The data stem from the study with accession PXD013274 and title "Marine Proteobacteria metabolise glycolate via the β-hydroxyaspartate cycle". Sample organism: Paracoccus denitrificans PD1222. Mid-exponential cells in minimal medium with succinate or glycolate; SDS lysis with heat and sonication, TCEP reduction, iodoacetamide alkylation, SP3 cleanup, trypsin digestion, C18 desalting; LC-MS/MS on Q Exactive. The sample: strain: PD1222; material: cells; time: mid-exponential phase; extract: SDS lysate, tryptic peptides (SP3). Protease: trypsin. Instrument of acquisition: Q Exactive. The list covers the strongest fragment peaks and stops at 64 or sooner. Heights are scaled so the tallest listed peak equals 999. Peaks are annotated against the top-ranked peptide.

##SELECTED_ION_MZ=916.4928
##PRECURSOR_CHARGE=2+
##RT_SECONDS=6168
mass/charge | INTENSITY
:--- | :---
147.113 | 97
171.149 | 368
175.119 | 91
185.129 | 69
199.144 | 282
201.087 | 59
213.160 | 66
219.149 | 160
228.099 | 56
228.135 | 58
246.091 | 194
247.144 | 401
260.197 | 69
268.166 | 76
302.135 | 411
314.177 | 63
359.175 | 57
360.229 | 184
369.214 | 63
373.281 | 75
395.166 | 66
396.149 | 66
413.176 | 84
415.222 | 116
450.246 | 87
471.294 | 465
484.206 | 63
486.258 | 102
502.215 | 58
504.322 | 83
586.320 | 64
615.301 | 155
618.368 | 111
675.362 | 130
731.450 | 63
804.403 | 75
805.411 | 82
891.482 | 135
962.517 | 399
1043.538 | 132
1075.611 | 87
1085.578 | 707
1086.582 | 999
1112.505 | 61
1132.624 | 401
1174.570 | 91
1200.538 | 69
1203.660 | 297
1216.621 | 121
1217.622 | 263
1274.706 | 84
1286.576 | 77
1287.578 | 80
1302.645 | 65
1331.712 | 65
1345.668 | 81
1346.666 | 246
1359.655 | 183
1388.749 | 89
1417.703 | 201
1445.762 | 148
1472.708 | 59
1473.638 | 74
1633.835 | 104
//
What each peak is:
y1: 147.11
a2: 171.15
b2: 199.14
y2: 260.20
b3-H2O: 268.17
internal LNM: 359.18
b4-H2O: 369.21
y3: 373.28
y4: 504.32
y5: 618.37
y6: 731.45
y7: 891.48
y8: 962.52
y9: 1075.61
y10: 1132.62
y11: 1203.66
y12: 1274.71
y13: 1331.71
y14: 1388.75
y15: 1445.76
y17: 1633.84
Likeliest peptide: VVSTGGGAAGIAC[Carbamidomethyl]LNMLLK (high)
PTMs: carbamidomethylation on C13; Formula: C78H138N22O24S2; Precursor error: +0.8 ppm; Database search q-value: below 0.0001; Protein's organism: Paracoccus denitrificans; Observed mass: 1830.971 Da; Order taken from the database: S3-T4
Probably co-isolated: SDVLAEMPAIEGAGMALR (2+), giving y1 175.12, b3 302.14, b4 415.22, b5 486.26, b6 615.30, y7 675.36, y8 804.40, y11 1085.58, y12 1216.62, y13 1345.67